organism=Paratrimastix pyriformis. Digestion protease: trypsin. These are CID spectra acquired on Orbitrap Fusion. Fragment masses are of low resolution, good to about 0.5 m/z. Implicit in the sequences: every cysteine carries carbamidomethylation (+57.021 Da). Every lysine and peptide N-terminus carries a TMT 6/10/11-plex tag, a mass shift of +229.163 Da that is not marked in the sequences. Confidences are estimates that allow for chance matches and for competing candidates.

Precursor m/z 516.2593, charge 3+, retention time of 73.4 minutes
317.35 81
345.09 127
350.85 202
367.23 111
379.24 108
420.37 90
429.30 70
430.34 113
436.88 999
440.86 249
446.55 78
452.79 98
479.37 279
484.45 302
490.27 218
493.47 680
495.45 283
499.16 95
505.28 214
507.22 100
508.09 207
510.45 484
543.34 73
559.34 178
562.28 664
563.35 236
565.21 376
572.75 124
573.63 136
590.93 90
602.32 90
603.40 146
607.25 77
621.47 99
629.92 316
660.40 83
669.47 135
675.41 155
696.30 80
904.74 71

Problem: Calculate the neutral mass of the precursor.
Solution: By the relation M = (m/z − 1.00728) × 3, M is 1545.756 Da.

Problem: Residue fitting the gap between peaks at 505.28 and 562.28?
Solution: The separation is 57.00, consistent with glycine (G) at residue mass 57.02.

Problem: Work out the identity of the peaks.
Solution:
y3 345.09
y4 505.28
y5 562.28
y6 675.41
y11^2 590.93
b1 367.23
b4^2 350.85
b5^2 379.24
b6^2 436.88
b7^2 493.47
b7-H2O^2 484.45
a3 543.34
p-H2O^3 510.45
y5+i 563.35

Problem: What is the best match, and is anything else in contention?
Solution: HFGEGDLGCIGR - near certain, 99%

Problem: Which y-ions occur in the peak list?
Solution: y3, y4, y5, y6 and y11.

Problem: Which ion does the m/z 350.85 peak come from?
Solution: Identity of m/z 350.85: b4^2 - the first 4 residues (HFGE), charge 2+.